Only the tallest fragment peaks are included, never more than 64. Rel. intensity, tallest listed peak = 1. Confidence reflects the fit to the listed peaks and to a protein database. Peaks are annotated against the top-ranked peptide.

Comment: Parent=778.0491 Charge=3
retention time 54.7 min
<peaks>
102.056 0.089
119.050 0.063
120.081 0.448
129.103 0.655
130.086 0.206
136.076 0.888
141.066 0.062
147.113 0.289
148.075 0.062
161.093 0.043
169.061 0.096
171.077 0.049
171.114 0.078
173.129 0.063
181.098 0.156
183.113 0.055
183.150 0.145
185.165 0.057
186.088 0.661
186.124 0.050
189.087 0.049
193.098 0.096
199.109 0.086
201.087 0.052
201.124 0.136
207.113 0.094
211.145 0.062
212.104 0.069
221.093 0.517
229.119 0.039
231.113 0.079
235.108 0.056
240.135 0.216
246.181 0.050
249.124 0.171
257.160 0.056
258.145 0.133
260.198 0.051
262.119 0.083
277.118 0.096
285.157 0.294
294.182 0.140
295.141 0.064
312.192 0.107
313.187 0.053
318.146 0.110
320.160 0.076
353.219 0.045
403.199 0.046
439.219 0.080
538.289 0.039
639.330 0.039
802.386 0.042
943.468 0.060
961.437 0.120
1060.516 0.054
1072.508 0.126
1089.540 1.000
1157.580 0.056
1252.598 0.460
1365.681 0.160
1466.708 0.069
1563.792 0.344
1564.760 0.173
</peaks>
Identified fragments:
  102.056 imm(E)
  120.081 imm(F)
  129.103 y_1-H2O
  130.086 y_1-NH3
  136.076 imm(Y)
  147.113 y_1
  161.093 internal TS-CO
  171.077 internal TS-H2O
  171.114 internal PT-CO
  173.129 internal VT-CO
  181.098 internal PT-H2O
  183.113 internal VT-H2O
  189.087 internal TS
  193.098 a_2
  199.109 internal PT
  201.124 internal VT
  207.113 internal SF-CO
  212.104 internal NP
  221.093 b_2
  235.108 internal SF
  240.135 internal GVT-H2O
  258.145 internal GVT
  260.198 y_2
  262.119 internal FN
  294.182 internal PTL-H2O
  312.192 internal PTL
  320.160 b_3
  403.199 b_4-H2O
  1072.508 y_9-NH3
  1089.540 y_9
  1252.598 y_10
  1365.681 y_11
  1563.792 y_13
Possible sequences:
#1 YGVTSFNPTLYPSERDNMLK, probability 90%
Modified residues: none | Molecular formula: C104H158N26O33S | Bonds covered: 8 of 19 | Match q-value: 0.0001 | Source protein: N-acetylglucosamine-6-phosphate deacetylase (nagA, A0A0B7H168) | Observed mass: 2331.125 Da | Order not shown by the fragments: Y1-G2, T4-N7, P8-T9, P12-M18
Probably co-isolated: ANVINGLAYTVYEK (2+, m/z 777.91): b_2 186.088, b_3 285.157, y_3 439.219, y_4 538.289, y_10 1157.580

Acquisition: Conditions of this sample: material: cell pellet. Cleavage enzyme: trypsin. The peptides were measured on Q Exactive.